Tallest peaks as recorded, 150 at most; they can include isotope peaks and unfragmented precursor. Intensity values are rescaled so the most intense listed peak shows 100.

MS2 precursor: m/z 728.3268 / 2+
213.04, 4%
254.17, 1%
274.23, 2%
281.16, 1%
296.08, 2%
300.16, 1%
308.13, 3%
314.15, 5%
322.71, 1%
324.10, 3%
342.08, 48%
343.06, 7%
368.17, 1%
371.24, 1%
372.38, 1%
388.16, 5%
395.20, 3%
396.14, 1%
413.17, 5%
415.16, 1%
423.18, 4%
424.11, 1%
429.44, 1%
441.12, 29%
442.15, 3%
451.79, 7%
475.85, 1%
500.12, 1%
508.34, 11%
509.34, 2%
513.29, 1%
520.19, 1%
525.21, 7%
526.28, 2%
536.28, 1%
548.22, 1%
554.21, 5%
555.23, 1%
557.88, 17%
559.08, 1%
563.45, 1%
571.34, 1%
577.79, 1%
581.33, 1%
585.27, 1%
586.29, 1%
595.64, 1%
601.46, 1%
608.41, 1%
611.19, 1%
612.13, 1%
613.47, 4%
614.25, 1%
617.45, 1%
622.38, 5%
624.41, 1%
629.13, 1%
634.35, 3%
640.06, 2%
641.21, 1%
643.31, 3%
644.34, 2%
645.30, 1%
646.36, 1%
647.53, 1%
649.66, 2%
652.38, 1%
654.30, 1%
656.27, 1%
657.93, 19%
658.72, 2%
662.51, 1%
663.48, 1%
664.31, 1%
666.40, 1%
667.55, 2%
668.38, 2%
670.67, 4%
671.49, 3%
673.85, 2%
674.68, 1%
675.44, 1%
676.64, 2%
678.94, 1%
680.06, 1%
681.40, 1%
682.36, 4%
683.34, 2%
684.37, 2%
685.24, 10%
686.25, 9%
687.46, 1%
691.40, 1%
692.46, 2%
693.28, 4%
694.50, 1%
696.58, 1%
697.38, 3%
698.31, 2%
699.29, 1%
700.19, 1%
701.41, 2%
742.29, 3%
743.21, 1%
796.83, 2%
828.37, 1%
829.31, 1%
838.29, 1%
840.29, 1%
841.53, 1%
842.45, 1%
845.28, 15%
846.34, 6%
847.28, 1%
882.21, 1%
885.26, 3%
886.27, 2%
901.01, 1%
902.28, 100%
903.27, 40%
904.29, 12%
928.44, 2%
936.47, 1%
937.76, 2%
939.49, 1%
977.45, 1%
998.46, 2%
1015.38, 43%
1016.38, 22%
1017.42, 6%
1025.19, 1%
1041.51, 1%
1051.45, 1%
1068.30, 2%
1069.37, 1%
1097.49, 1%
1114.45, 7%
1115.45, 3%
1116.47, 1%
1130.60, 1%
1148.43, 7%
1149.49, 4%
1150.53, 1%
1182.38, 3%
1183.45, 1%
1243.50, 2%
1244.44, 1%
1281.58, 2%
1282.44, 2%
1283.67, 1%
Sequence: (+26.02)-DAEVIGC(+57.02)C(+57.02)HNVR (fairly high)
Modified residues: an acetaldehyde adduct on the N-terminus, carbamidomethylation on C7 and carbamidomethylation on C8
Order not fixed by the main ion series: none
Fragment matches: y7 = 902.28, b3 = 342.08, y8 = 1015.38, y7 isotope = 903.27, b4 = 441.12, y8 isotope = 1016.38, y11^2 = 657.93, y9^2 = 557.88, y6 = 845.28, y8^2 = 508.34, y5 = 685.24, y7^2 = 451.79, y4 = 525.21, y9 = 1114.45, y6 isotope = 846.34, y10^2 = 622.38, a4 = 413.17, y3 = 388.16, b5 = 554.21, a3 = 314.15, b2 = 213.04, b4 isotope = 442.15, b3-18 = 324.10, y9 isotope = 1115.45, b10 = 1182.38, y7-17 = 885.26, b9 = 1068.30, y10 = 1243.50, b11 = 1281.58, y4 isotope = 526.28, b5 isotope = 555.23, b10 isotope = 1183.45, y10 isotope = 1244.44, b9 isotope = 1069.37

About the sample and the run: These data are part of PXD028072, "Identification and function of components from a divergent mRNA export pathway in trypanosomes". The origin of the sample is Trypanosoma cruzi Dm28c. The study looks for protein interactors of the mRNA export factors TcSub2 and TceIF4AIII in Trypanosoma cruzi, to find new parts of the trypanosome mRNA maturation and export machinery. Each bait purification is paired with a wild-type control purification. Sample details: strain: Dm28c; treatment: pull-down bait TcSub2. The proteins were cleaved with trypsin. The peptides were measured on LTQ Orbitrap XL ETD. Fragment masses are of low resolution, good to about 0.5 m/z.